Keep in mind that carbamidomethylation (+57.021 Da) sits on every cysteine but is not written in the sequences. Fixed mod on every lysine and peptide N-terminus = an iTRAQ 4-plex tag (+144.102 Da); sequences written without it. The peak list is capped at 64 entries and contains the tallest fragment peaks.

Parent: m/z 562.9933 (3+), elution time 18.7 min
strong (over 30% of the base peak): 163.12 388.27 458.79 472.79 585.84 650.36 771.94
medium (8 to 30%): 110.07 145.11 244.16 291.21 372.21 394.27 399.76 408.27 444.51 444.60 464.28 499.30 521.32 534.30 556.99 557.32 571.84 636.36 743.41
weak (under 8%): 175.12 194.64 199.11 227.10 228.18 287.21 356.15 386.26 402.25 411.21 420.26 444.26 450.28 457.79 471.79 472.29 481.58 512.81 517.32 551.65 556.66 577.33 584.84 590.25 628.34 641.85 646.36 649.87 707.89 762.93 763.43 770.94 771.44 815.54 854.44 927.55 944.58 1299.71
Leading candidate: KRLEEPEEPK (99%)
Modified residues: only the fixed ones | Calculated mass: 1685.9678 Da | Share of listed intensity explained: 61% | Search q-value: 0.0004 | From protein: Eukaryotic translation initiation factor 3 subunit J (EIF3J, O75822) | Species: Homo sapiens | Order taken from the database: K1-R2, L3-E4
Annotated peaks: 145.11 = whole tag, 194.64 = y2++, 199.11 = int EP-CO, 227.10 = int EP, 287.21 = b2++, 291.21 = y1, 356.15 = int EEP, 372.21 = y5++, 388.27 = y2, 399.76 = b4-NH3++, 408.27 = b4++, 464.28 = b5-NH3++, 472.79 = b5++, 499.30 = y3-H2O, 512.81 = b6-NH3++, 517.32 = y3, 521.32 = b6++, 556.99 = precursor-H2O+++, 557.32 = precursor-NH3+++, 577.33 = b7-NH3++, 585.84 = b7++, 628.34 = y4-H2O, 641.85 = b8-NH3++, 646.36 = y4, 650.36 = b8++, 743.41 = y5, 815.54 = b4, 854.44 = y6-H2O, 927.55 = b5-NH3, 944.58 = b5, 1299.71 = b8

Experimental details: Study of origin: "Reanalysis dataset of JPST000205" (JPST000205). The sample derives from Homo sapiens. iTRAQ 4-plex labelled peptides from HCT116 clones, SCX fractionation, reversed-phase LC-MS/MS on LTQ Orbitrap Velos with HCD (and CID) fragmentation. Sample conditions: strain: HCT116; material: cells; health: colorectal cancer; itraq mix: metastatic clone (116, 117) vs non-metastatic parent clone (114, 115). The digestion used trypsin. Spectra were acquired on LTQ Orbitrap Velos.